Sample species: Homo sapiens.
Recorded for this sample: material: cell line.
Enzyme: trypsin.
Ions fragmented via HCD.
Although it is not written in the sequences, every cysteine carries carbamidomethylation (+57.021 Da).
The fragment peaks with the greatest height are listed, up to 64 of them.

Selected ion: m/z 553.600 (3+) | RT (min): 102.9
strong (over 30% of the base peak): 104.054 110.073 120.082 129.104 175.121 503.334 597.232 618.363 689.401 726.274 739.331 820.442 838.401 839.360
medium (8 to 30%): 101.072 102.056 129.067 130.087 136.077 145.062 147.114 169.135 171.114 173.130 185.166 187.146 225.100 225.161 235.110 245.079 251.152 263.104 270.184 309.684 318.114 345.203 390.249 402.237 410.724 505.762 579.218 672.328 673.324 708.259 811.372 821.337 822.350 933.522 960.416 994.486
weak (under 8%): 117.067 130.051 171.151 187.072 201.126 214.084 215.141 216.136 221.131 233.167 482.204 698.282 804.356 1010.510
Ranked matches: {"HSEQDELMADISKR": "70%", "HSEQN[Deamidated]ELMADISKR": "20%"}
Fragment ions (top candidate): 101.072 is imm. Q; 102.056 is imm. E; 104.054 is imm. M; 110.073 is imm. H; 173.130 is internal IS-CO; 175.121 is y1; 187.072 is internal AD; 201.126 is internal IS; 216.136 is internal SK; 225.100 is b2; 245.079 is internal DE; 309.684 is y5 2+; 318.114 is internal MAD; 345.203 is y6 2+; 390.249 is y3; 410.724 is y7 2+; 482.204 is b4; 503.334 is y4; 579.218 is b5-H2O; 597.232 is b5; 618.363 is y5; 689.401 is y6; 698.282 is a6; 708.259 is b6-H2O; 726.274 is b6; 820.442 is y7; 839.360 is b7; 933.522 is y8